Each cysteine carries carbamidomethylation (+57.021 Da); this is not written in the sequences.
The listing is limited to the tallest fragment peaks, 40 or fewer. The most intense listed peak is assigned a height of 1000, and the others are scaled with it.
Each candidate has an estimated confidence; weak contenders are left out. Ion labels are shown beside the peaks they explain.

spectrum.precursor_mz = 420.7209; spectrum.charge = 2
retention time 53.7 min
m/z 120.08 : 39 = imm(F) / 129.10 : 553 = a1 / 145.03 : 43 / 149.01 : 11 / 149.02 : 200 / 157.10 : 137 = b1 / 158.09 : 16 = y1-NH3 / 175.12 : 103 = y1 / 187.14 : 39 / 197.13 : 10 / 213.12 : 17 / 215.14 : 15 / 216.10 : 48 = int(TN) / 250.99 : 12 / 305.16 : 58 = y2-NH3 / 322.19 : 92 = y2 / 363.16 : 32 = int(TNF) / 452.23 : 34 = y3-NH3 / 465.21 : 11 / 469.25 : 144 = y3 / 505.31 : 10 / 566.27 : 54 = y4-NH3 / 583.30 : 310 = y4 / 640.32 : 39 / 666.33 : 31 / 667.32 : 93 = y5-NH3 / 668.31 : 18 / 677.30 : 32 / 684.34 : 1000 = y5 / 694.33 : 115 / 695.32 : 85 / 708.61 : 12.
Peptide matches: {"[Carbamyl]-ITNFFR": "very high"}
Formula: C39H57N11O10; Error: -2.1 ppm; Matched intensity: 80%; Protein match: Caspase-3 (CASP3, P42574); Residues: 139-144; Organism: Homo sapiens; Measured neutral mass: 839.427 Da; Stretches of unproven order: none

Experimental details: The sample derives from Homo sapiens. For digestion, trypsin was used. Note that fragmentation was by HCD.